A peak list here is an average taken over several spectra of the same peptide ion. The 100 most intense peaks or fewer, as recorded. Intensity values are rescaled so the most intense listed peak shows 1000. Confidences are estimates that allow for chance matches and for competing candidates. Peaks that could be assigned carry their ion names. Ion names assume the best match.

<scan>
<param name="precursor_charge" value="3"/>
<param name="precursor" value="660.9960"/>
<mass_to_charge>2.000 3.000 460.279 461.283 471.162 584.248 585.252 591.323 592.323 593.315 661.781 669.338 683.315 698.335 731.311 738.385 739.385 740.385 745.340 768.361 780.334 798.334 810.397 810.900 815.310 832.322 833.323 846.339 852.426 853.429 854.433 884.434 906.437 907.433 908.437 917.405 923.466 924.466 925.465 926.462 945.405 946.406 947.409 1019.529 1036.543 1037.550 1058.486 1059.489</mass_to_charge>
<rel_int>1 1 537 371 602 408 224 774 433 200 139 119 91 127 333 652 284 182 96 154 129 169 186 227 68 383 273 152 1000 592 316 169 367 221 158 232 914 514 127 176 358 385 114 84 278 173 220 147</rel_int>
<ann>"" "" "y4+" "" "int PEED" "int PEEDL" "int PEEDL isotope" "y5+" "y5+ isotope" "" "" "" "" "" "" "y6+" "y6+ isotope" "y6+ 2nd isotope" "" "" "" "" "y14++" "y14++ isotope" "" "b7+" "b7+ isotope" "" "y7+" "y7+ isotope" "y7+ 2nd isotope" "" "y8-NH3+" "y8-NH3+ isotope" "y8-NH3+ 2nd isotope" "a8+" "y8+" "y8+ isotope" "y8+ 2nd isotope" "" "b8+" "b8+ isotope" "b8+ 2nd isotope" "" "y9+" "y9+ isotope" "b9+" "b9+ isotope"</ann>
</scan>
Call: VDFPEEDLIANFMSVVR - 99%
PTMs: none
Chemical formula: C89H137N21O28S
Calculated monoisotopic mass: 1979.9663 Da
Bonds covered: 8 of 16
Order not fixed by the main ion series: V1-F3, P4-D7, S14-R17

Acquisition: Species: Zea mays. Method used for fragmentation: CID.